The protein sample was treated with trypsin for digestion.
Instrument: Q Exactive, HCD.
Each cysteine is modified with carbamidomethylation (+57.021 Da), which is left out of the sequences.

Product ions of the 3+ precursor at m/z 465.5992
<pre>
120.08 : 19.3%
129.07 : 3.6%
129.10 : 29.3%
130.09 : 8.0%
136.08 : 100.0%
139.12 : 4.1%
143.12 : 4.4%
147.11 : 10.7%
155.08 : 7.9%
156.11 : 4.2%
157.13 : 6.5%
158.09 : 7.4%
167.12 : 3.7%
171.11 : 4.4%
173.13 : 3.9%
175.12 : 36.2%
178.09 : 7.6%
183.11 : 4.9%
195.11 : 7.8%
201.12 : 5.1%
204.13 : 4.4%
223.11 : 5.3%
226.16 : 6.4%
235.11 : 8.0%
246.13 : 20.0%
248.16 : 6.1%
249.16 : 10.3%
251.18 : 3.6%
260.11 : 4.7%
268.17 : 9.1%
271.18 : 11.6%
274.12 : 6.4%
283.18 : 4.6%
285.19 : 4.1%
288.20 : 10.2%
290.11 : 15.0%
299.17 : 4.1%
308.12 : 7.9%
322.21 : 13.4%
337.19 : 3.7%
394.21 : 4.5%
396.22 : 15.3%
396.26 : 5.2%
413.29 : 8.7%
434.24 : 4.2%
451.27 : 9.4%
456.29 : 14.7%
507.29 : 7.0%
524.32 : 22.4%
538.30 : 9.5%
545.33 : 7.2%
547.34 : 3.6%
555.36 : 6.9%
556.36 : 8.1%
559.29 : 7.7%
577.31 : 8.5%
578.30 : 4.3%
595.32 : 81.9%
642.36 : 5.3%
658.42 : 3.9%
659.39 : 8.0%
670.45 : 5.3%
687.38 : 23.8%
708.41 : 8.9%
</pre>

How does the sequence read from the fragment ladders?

Given a precursor m/z of 465.5992 and a charge of 3+, the neutral mass equals 1393.776 Da.

y fragments, read from the C-terminus, starting with one water and one proton (19.018):
y1 175.12: +156.10 = R
y2 288.20: +113.08 = L/I
y3 451.27: +163.07 = Y
y4 538.30: +87.03 = S
y5 595.32: +57.02 = G
y6 708.41: +113.09 = L/I
Whole peptide (MH+) minus the last y ion: 686.37 = an unassigned stretch

b fragments, read from the N-terminus, starting with one proton (1.007):
b2 226.16: +225.15 = a gap that may be K + P (this step gives no order)
b3 283.18: +57.02 = G
b4 396.26: +113.08 = L/I
b5 524.32: +128.06 = Q
b6 687.38: +163.06 = Y

Partial sequence: <225.15>GLQYLGSYLR. Leu and Ile weigh the same, so both are written L.

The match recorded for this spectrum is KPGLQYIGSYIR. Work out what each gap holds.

- KP: calculated 225.148, observed 225.15
The peptide's calculated mass is 1393.772 Da.

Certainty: near certain
Assigned peaks: immonium Y = 136.08, internal GL-CO = 143.12, internal PG = 155.08, y1-NH3+ = 158.09, internal GL = 171.11, y1+ = 175.12, b2+ = 226.16, internal PGL = 268.17, y2-NH3+ = 271.18, b3+ = 283.18, y2+ = 288.20, internal GSY-H2O = 290.11, internal GLQ = 299.17, internal GSY = 308.12, internal PGLQ = 396.22, b4+ = 396.26, y3-NH3+ = 434.24, y3+ = 451.27, b5-NH3+ = 507.29, b5+ = 524.32, y4+ = 538.30, internal PGLQY = 559.29, y5-H2O+ = 577.31, y5-NH3+ = 578.30, y5+ = 595.32, a6+ = 659.39, b6+ = 687.38, y6+ = 708.41